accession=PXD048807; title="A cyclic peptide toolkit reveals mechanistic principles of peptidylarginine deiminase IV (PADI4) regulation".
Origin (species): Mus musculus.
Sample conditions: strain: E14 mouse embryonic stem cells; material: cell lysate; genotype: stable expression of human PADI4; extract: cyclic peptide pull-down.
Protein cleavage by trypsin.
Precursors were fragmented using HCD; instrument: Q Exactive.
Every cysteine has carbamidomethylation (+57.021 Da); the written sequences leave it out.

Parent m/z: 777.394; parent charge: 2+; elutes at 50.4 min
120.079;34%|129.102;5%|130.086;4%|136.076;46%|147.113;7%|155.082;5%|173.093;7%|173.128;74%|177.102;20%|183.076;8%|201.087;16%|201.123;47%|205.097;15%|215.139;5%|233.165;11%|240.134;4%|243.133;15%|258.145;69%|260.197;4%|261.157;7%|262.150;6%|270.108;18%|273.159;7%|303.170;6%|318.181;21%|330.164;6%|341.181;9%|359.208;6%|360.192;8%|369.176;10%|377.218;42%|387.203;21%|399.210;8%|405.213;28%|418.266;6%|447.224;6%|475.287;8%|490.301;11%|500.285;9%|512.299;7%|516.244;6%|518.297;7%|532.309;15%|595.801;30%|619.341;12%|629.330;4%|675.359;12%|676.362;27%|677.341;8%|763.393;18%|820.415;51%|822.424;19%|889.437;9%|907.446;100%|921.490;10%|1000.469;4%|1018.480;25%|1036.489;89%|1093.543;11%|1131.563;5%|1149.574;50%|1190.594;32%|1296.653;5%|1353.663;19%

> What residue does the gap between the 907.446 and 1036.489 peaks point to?
The gap amounts to 129.043; the matching residue is glutamate (E) at residue mass 129.043.

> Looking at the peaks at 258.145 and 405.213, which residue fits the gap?
Observed difference: 147.068. Matching residue: phenylalanine (F). Residue mass: 147.068.

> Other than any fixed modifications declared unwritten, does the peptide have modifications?
No modification to report.

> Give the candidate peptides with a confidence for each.
SLGFLESGSGSGGGTLK, probability 0.99

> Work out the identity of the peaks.
  147.113 y_1+
  260.197 y_2+
  418.266 y_4+
  475.287 y_5+
  532.309 y_6+
  619.341 y_7+
  676.362 y_8+
  763.393 y_9+
  820.415 y_10+
  907.446 y_11+
  1036.489 y_12+
  1149.574 y_13+
  1296.653 y_14+
  1353.663 y_15+
  677.341 y_15++
  201.123 b_2+
  258.145 b_3+
  405.213 b_4+
  518.297 b_5+
  129.102 y_1-H2O+
  130.086 y_1-NH3+
  889.437 y_11-H2O+
  1018.480 y_12-H2O+
  1131.563 y_13-H2O+
  240.134 b_3-H2O+
  387.203 b_4-H2O+
  500.285 b_5-H2O+
  629.330 b_6-H2O+
  173.128 a_2+
  377.218 a_4+
  490.301 a_5+
  177.102 int(GF-CO)
  205.097 int(GF)
  215.139 int(TL)
  233.165 int(FL-CO)
  243.133 int(LE)
  261.157 int(FL)
  318.181 int(LGF)
  330.164 int(LES)
  447.224 int(GFLE)
  120.079 F immonium

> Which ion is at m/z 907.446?
m/z 907.446 = y_11+; the last 11 residues (SGSGSGGGTLK), charge 1+.

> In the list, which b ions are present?
b2, b3, b4 and b5.